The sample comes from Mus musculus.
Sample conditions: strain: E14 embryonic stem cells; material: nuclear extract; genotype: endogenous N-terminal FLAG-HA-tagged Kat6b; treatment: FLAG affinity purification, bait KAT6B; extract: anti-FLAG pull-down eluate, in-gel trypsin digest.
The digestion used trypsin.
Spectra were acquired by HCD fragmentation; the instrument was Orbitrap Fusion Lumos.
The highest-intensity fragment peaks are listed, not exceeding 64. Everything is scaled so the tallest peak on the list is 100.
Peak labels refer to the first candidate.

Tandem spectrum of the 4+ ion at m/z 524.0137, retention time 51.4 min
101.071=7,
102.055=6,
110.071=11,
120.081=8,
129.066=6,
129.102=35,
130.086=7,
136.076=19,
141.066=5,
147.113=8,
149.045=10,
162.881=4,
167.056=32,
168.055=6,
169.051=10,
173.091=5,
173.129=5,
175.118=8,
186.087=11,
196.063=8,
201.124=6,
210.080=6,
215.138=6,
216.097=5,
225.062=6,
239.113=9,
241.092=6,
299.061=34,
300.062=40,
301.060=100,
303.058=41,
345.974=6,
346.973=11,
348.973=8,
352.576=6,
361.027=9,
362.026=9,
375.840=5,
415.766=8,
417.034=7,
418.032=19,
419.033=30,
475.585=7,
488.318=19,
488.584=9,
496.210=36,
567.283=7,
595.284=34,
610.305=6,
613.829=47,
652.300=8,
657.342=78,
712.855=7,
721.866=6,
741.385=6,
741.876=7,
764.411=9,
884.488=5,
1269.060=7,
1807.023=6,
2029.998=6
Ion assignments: y12^2+ at 657.34, y11^2+ at 613.83, b5 at 496.21, b6 at 595.28, y4 at 488.32, H immonium at 110.07, b2 at 239.11, b7 at 652.30, y1 at 175.12, Q immonium at 101.07, y13-NH3^2+ at 712.86, a6 at 567.28, y14-NH3^2+ at 741.39, E immonium at 102.06, y8 at 884.49
Rank 1: THEAGVGQSGERPPSDLISR, probable, 90%
Modified residues: none; Chemical formula: C86H141N29O32; Precursor mass error: -1.9 ppm; Intensity explained: 32%; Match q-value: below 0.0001; Protein: Integrator complex subunit 8 (Ints8, Q80V86); Observed mass: 2092.026 Da